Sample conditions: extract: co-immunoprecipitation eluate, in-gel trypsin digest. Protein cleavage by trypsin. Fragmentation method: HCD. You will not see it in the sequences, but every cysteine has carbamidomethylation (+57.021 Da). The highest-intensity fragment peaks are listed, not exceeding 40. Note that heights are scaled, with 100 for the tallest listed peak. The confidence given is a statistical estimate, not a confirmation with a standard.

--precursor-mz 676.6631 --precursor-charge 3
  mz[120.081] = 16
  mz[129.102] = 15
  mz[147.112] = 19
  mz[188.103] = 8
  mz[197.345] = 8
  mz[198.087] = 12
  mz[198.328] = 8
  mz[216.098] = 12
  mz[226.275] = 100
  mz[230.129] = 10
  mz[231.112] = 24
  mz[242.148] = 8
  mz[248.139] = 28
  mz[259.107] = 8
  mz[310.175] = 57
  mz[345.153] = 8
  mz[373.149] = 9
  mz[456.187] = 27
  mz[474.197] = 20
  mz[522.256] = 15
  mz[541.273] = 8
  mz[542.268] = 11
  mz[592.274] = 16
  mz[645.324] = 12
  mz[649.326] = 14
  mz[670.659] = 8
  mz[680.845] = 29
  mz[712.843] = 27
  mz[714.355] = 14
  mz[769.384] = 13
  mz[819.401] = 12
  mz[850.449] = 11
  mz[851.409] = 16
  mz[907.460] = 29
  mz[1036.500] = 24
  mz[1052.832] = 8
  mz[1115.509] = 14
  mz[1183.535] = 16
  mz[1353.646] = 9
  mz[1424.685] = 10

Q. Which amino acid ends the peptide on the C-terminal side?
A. Lysine, symbol K.

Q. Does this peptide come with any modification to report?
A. Yes. Modification entry: oxidation on M9.

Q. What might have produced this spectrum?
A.
#1 QFNTIAGLM[Oxidation]EGTARPDYK (90%)

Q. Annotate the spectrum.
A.
310.175: y2
680.845: y13-CH4SO(2+)
907.460: y8
248.139: a2
712.843: y13(2+)
1036.500: y9
474.197: b4-NH3
147.112: y1
592.274: y10(2+)
1183.535: y10
120.081: immonium F
522.256: y4
129.102: y1-H2O
714.355: b7-H2O
769.384: y14(2+)
198.087: int(NT-H2O)
216.098: int(NT)
850.449: y7
1424.685: y13
1353.646: y12
373.149: b3-NH3
188.103: int(NT-CO)
670.659: p-H2O(3+)
242.148: int(IAG)
259.107: b2-NH3

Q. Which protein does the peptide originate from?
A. H(+)-exporting diphosphatase (CHLRE_09g394436v5, A8J0B0, Chlamydomonas reinhardtii), residues 602 to 619; it is shared, with other genes numbering 1.